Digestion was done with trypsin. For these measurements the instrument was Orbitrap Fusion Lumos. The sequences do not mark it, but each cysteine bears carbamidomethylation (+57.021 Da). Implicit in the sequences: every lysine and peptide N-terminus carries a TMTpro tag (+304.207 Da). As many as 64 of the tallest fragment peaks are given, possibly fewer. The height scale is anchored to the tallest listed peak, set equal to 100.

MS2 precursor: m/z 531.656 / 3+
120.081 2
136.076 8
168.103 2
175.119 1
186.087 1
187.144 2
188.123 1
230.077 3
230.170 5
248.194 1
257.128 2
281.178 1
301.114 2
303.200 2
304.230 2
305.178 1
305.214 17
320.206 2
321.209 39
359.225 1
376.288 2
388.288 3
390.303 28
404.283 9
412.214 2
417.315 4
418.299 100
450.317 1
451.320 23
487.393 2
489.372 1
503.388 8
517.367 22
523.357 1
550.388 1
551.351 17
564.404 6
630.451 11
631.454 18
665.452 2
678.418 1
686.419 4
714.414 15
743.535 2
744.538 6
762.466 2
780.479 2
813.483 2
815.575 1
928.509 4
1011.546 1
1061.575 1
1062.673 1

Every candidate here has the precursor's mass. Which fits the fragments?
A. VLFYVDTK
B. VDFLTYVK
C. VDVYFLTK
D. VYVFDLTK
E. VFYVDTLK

VFYVDTLK, option E.

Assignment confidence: 0.99
Annotation: [(120.08, "Imm-F"), (136.08, "Imm-Y"), (305.21, "intact tag"), (376.29, "a1"), (404.28, "b1"), (451.32, "y1"), (523.36, "a2"), (551.35, "b2"), (564.40, "y2"), (665.45, "y3"), (686.42, "a3"), (714.41, "b3"), (762.47, "y4-H2O"), (780.48, "y4"), (813.48, "b4"), (928.51, "b5"), (1011.55, "b6-H2O")]